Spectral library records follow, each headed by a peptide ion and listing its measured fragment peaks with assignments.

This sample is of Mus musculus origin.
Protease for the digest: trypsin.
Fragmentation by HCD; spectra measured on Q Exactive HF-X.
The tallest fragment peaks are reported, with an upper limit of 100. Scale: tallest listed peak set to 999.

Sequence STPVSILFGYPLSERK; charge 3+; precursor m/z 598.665
129.103	348	y1-H2O
136.076	999	imm. Y
159.092	551	?
169.134	341	?
175.119	247	?
197.129	184	?
200.140	112	?
201.124	195	?
214.398	123	?
265.118	261	?
284.161	111	int PVS
293.113	182	?
314.210	74	int SIL
322.189	80	?
358.212	60	?
365.217	191	y6++
379.237	70	?
404.229	113	?
429.253	48	?
468.193	41	?
485.210	36	?
487.252	61	?
519.289	106	y4
585.845	64	?
600.325	123	?
628.336	82	?
632.378	100	y5
678.877	62	?
687.409	121	?
705.373	84	?
705.894	62	?
713.424	60	?
714.412	78	?
729.427	424	y6
802.444	47	?
803.455	145	y14++
838.415	40	?
892.473	47	y7
902.521	197	?
949.517	165	y8
963.542	76	?
968.543	75	?
970.530	106	?
1031.584	43	?
1044.540	38	?
1050.577	34	?
1096.574	173	y9
1209.676	59	y10
1409.791	43	y12
Certainty: confident

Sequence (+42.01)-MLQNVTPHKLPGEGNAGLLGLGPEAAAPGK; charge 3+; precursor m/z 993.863
204.134	112	y2
226.119	96	int APG
242.150	398	int LQ
243.109	154	int QN
284.124	84	int PGE
287.142	221	b2
301.187	999	y3
304.168	84	?
315.165	58	int NVT
356.194	154	int LQN
372.225	271	y4
415.200	144	b3
426.200	60	?
443.259	77	y5
455.187	55	int PGEGN
485.285	95	?
497.233	107	?
514.299	88	y6
526.228	63	int PGEGNA
529.244	310	b4
583.261	47	?
596.301	59	?
628.313	350	b5
639.341	61	?
667.339	164	?
696.332	77	?
712.334	84	b6-NH3
729.361	184	b6
740.396	211	y8
797.415	579	y9
851.433	119	?
885.442	99	b17-NH3++
888.464	154	y20++
893.946	132	b17++
967.520	832	y11
1078.571	109	?
1080.605	480	y12
1085.569	116	?
1091.565	174	b9
1092.580	188	?
1126.116	141	y24++
1171.601	132	?
1176.629	130	y25++
1186.633	116	b10-H2O
1187.634	123	b10-NH3
1204.657	315	b10
1218.649	149	?
1250.714	259	y14
1321.721	75	?
1340.681	72	?
1366.829	114	?
1367.779	73	?
1404.677	50	?
1454.775	53	?
1487.750	67	b13
1493.800	53	?
1495.739	49	?
1775.922	120	y20
1776.887	91	?
1899.946	44	b18
1951.016	40	?
Certainty: confident